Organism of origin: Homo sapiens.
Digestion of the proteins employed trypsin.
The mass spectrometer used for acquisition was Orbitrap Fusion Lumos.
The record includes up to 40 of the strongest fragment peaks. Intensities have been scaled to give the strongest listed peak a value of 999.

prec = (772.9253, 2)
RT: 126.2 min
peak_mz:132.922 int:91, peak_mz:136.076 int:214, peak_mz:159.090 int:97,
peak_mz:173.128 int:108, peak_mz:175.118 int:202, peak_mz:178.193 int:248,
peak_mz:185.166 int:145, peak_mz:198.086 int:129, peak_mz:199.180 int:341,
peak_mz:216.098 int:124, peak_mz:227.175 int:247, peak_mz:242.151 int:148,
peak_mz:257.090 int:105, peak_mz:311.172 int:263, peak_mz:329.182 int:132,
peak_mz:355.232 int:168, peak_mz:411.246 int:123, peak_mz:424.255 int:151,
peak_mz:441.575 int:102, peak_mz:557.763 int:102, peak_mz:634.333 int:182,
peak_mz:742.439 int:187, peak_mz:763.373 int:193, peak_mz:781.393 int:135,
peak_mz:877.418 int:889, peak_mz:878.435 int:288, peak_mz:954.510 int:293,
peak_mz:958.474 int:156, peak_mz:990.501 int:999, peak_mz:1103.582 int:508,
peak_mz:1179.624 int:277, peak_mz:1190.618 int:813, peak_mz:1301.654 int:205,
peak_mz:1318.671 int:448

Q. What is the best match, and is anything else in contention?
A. LLQSLLNEMNTLR (99%)

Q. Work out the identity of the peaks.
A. 175.118 is y1 | 634.333 is y5 | 763.373 is y6 | 877.418 is y7 | 990.501 is y8 | 1103.582 is y9 | 1190.618 is y10 | 1318.671 is y11 | 227.175 is b2 | 355.232 is b3 | 1301.654 is y11-NH3 | 424.255 is b4-H2O | 199.180 is a2 | 198.086 is internal QS-H2O | 216.098 is internal QS | 242.151 is internal LQ | 311.172 is internal LQS-H2O | 329.182 is internal LQS

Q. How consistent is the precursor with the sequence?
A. Calc. m/z 772.9269, error -2.0 ppm.